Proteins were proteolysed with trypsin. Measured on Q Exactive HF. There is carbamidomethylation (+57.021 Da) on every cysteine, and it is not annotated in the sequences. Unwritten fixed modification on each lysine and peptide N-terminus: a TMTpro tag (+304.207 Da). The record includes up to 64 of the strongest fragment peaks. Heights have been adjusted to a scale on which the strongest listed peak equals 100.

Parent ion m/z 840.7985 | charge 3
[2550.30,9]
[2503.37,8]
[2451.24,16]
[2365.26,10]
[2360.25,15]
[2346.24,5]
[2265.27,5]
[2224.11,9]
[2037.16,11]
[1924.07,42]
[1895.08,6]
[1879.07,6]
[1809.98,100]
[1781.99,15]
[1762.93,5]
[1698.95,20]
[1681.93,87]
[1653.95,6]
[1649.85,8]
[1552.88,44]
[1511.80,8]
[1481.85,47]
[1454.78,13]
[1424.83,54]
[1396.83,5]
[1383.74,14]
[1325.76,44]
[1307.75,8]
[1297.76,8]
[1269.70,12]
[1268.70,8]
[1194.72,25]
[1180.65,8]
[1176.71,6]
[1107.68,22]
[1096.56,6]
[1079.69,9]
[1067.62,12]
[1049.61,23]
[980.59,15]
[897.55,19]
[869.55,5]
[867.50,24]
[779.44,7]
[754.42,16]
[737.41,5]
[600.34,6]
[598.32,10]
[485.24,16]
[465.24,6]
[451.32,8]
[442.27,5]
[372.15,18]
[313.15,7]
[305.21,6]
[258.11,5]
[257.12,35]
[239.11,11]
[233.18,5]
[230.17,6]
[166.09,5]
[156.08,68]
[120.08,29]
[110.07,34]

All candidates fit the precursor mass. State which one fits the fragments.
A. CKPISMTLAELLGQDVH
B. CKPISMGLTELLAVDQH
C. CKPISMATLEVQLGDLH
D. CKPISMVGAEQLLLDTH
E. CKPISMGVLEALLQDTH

Answer: D

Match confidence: near certain
Peak identities: 156.08 y1, 257.12 y2, 372.15 y3, 485.24 y4, 598.32 y5, 1096.56 y10, 465.24 b1, 897.55 b2, 1107.68 b4, 1194.72 b5, 1325.76 b6, 1424.83 b7, 1481.85 b8, 1552.88 b9, 1681.93 b10, 1809.98 b11, 239.11 y2-18, 1176.71 b5-18, 1307.75 b6-18, 869.55 a2, 1079.69 a4, 1297.76 a6, 1396.83 a7, 1781.99 a11, 258.11 EQ internal, 110.07 imm(H), 305.21 cleaved tag